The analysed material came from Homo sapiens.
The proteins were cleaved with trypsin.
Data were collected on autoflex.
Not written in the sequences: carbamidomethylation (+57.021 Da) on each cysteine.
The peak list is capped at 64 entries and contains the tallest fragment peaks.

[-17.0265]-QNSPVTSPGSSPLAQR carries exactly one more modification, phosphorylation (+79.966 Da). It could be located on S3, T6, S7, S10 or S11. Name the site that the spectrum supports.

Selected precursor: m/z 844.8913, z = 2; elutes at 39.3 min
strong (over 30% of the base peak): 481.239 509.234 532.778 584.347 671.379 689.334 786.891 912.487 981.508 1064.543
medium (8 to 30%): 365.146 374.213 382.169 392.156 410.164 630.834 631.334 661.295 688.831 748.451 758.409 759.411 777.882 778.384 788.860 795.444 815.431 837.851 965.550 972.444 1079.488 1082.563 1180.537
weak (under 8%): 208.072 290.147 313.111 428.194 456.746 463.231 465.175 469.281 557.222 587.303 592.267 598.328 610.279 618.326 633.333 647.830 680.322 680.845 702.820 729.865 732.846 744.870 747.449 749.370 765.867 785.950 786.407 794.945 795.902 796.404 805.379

It is on S7, making the peptide [-17.0265]-QNSPVTS[+79.9663]PGSSPLAQR. There is a fit between b6 at 610.279 and y10 at 1079.488 and S7, and none between b6 at 610.279 and y10 at 1079.488 and T6. Putting the modification on S7 matches y7 at 758.409, y8 at 815.431 and y9 at 912.487; putting it on S10 does not. Ion(s) b5 at 509.234, y13^2 at 688.831 and y10 at 1079.488: match for S7, no match for S3.

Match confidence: 99%
Fragment annotation: 374.213 y3 | 584.347 y5 | 671.379 y6 | 758.409 y7 | 815.431 y8 | 912.487 y9 | 456.746 y9^2 | 1079.488 y10 | 1180.537 y11 | 688.831 y13^2 | 313.111 b3 | 410.164 b4 | 509.234 b5 | 610.279 b6 | 981.508 y10-H3PO4 | 1082.563 y11-H3PO4 | 680.322 y13-NH3^2 | 208.072 b2-H2O | 392.156 b4-H2O | 592.267 b6-H2O | 382.169 a4 | 481.239 a5 | 795.902 p-H3PO4^2 | 465.175 int PVTS[+79.9663] | 689.334 y13^2 M+1 | 796.404 p-H3PO4^2 M+1